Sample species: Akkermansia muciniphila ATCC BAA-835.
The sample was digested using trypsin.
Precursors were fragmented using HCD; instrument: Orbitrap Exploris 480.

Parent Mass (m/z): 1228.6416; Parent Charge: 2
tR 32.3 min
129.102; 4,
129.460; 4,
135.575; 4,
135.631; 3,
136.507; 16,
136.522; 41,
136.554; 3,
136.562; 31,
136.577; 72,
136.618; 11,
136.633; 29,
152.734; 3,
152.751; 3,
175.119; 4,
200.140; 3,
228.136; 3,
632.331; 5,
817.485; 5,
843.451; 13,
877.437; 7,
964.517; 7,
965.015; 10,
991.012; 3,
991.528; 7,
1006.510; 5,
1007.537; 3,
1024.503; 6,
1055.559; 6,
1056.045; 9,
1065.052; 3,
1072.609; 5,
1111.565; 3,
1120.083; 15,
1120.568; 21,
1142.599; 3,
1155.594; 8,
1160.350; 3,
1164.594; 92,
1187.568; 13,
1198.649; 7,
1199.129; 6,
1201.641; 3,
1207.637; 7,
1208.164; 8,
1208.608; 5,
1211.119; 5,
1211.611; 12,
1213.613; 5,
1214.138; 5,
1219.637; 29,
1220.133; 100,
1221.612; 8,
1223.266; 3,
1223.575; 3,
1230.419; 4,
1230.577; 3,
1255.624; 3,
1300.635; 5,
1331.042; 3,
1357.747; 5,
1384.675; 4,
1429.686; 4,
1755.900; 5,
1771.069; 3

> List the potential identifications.
SIQAELEQAERELAQKREEAK (prob. 99%)

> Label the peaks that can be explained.
129.102 [y1-H2O] | 200.140 [y2-H2O] | 632.331 [y5] | 843.451 [y14++] | 964.517 [y16++] | 965.015 [y16++ iso1] | 991.012 [b17++] | 1055.559 [b18++] | 1056.045 [y18-NH3++] | 1072.609 [y9] | 1111.565 [b19-NH3++] | 1120.083 [b19++] | 1155.594 [b20++] | 1201.641 [y10] | 1219.637 [precursor-H2O++] | 1220.133 [precursor-NH3++] | 1255.624 [b11] | 1357.747 [y11] | 1384.675 [b12]